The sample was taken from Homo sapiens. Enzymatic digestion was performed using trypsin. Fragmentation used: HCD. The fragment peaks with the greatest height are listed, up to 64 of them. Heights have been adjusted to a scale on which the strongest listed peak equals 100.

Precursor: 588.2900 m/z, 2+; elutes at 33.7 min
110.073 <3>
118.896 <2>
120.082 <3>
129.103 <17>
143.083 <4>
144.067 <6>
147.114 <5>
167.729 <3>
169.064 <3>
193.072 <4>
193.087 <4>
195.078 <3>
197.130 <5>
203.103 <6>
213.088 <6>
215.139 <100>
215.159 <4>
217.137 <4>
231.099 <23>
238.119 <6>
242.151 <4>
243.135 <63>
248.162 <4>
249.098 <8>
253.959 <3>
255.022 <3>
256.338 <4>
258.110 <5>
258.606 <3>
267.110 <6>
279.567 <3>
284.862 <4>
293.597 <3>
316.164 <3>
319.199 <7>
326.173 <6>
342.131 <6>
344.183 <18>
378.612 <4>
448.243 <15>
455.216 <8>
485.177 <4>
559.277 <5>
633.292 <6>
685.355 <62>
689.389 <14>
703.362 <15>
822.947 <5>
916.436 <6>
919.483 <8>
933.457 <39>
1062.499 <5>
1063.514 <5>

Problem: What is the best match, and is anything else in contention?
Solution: LEEDLQEATK
Estimated probability: 0.90

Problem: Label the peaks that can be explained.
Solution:
- 129.103: y1-H2O
- 147.114: y1
- 215.139: a2
- 242.151: int(LQ)
- 243.135: b2
- 248.162: y2
- 258.110: int(QE)
- 319.199: y3
- 344.183: a3
- 448.243: y4
- 559.277: y5-NH3
- 689.389: y6
- 916.436: y8-NH3
- 933.457: y8
- 1062.499: y9